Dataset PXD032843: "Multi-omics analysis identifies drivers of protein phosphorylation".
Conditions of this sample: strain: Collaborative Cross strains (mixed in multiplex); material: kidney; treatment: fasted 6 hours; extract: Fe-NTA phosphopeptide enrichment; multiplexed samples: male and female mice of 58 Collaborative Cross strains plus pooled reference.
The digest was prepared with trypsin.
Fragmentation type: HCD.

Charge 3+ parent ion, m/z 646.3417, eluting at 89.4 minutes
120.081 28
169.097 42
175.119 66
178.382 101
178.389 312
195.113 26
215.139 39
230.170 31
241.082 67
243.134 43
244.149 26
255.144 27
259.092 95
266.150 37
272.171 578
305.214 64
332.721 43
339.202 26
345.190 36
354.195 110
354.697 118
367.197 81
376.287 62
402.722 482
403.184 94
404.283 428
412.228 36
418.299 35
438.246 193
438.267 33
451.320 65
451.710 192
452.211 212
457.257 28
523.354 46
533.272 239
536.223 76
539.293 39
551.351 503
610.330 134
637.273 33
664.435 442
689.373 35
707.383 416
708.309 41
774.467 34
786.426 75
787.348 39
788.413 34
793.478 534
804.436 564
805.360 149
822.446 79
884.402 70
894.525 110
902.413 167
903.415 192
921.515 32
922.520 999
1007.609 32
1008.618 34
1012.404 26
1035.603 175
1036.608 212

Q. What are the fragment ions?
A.
175.119,y1
272.171,y2
536.223,y4
637.273,y5
708.309,y6
805.360,y7
403.184,y7²⁺
902.413,y8
451.710,y8²⁺
404.283,b1
551.351,b2
664.435,b3
793.478,b4
922.520,b5
1035.603,b6
255.144,y2-NH3
438.246,y4-H3PO4
539.293,y5-H3PO4
610.330,y6-H3PO4
707.383,y7-H3PO4
787.348,y7-H2O
354.195,y7-H3PO4²⁺
804.436,y8-H3PO4
884.402,y8-H2O
402.722,y8-H3PO4²⁺
376.287,a1
523.354,a2
894.525,a5
1007.609,a6
169.097,int(PA)
195.113,int(PP)
215.139,int(LE-CO)
241.082,int(EE-H2O)
243.134,int(LE)
259.092,int(EE)
266.150,int(PPA)
367.197,int(PPAT)
120.081,imm F
305.214,intact tag
452.211,y8²⁺ iso1
903.415,y8 iso1
1008.618,a6 iso1
1036.608,b6 iso1

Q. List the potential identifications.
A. [TMTpro]-VFLEELPPATPS[Phospho]PR [high]

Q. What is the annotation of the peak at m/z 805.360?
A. m/z 805.360 is labelled y7, which refers to the last 7 residues (PATPSPR), charge 1+.

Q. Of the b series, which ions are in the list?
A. b1, b2, b3, b4, b5 and b6.

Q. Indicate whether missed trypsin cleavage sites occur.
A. Missed sites: 0.

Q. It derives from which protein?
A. Sodium-dependent phosphate transport protein 2A (Slc34a1, Q60825), residues 612 to 625.